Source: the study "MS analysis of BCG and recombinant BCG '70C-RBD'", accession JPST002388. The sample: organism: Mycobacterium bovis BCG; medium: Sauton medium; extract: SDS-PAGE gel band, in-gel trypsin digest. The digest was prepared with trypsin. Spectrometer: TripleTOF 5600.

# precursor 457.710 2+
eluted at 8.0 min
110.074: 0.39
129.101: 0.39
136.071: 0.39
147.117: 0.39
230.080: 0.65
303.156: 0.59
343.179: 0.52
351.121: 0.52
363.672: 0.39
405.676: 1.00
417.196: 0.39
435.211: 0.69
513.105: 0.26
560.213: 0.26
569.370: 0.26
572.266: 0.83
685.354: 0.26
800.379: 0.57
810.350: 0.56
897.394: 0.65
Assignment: NDLHC[Carbamidomethyl]AGK (confidence 0.99)
Calculated monoisotopic mass: 913.4076 Da
Termini: one end was not made by the enzyme
Residues whose order the peaks leave open: C5-G7
Peak annotations:
m/z 110.074: imm H
m/z 129.101: y1-18
m/z 147.117: y1
m/z 230.080: b2
m/z 343.179: y6^2
m/z 417.196: y4-18
m/z 435.211: y4
m/z 572.266: y5
m/z 685.354: y6
m/z 800.379: y7